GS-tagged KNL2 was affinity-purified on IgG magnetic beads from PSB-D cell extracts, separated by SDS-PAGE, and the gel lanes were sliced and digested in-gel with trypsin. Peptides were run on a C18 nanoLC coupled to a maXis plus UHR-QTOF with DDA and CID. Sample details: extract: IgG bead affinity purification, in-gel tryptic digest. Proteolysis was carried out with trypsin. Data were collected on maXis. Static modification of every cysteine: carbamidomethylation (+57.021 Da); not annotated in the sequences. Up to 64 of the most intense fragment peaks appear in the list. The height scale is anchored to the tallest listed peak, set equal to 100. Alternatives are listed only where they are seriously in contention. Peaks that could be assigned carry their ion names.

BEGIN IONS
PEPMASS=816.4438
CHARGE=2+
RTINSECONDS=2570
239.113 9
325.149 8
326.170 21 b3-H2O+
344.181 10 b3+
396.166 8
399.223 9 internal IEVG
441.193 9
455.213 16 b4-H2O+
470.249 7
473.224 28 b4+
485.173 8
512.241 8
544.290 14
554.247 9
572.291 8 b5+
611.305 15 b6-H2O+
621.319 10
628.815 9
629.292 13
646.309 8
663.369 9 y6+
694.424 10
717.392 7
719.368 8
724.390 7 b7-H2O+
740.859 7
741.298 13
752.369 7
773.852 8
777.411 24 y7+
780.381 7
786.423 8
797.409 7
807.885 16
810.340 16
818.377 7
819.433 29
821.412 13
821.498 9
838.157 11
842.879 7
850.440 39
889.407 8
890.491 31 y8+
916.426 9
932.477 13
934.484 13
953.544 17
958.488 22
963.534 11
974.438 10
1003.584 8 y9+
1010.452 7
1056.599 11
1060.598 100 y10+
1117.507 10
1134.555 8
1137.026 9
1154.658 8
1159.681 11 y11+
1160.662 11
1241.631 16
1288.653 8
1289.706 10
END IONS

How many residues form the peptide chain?
15 residues in total.

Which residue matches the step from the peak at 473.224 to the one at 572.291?
Measured gap 99.067 versus residue mass 99.068: a match to valine (V).

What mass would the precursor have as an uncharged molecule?
First m/z − 1.00728, then × 2: 1630.873 Da.

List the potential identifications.
ETIEVGLINSTQVTK [firm]

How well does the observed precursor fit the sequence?
Referenced to the computed m/z of 816.4462, the error is -2.9 ppm.